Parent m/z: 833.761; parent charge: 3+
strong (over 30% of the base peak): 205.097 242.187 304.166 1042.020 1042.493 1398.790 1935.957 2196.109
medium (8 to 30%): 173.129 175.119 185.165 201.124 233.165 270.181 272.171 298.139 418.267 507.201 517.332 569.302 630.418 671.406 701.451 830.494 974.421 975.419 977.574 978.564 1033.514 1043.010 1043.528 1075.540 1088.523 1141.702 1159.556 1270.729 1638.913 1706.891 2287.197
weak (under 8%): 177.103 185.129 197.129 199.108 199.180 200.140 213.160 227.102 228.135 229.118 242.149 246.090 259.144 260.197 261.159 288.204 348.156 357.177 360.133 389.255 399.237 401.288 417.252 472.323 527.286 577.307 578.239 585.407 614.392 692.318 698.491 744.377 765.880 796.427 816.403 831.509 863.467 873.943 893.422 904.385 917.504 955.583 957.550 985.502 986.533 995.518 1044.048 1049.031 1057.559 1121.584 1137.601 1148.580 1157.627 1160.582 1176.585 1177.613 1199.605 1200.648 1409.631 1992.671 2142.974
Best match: FGVLFNDDRC(+57.02)ANIFEALVGTLK
Confidence: very strong
Next best: none
Mods: carbamidomethylation on C10 | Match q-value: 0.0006 | From protein: Costars family protein v1g158749 (v1g158749, A7RHL5) | Taxon: Nematostella vectensis | Precursor neutral mass: 2498.261 Da
Fragment matches: a2 at 177.103 | y4-NH3²⁺ at 201.124 | b2 at 205.097 | y2-H2O at 242.187 | y2 at 260.197 | int. GVL at 270.181 | b3 at 304.166 | int. FEA at 348.156 | a4 at 389.255 | b4-H2O at 399.237 | b4 at 417.252 | y4 at 418.267 | y5 at 517.332 | y6 at 630.418 | y7 at 701.451 | y14²⁺ at 796.427 | y8 at 830.494 | y9 at 977.574 | y18-NH3²⁺ at 1033.514 | y18²⁺ at 1042.020 | y21²⁺ at 1176.585 | b12 at 1409.631 | y15 at 1706.891 | y17 at 1935.957 | y19 at 2196.109

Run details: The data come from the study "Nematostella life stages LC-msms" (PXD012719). Derived from Nematostella vectensis. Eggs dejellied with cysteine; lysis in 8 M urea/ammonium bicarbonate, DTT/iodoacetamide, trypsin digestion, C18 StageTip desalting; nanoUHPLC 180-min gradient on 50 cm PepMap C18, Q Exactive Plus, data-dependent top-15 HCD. The digest was prepared with trypsin. The software merged each recognised isotope cluster into one peak at charge 1.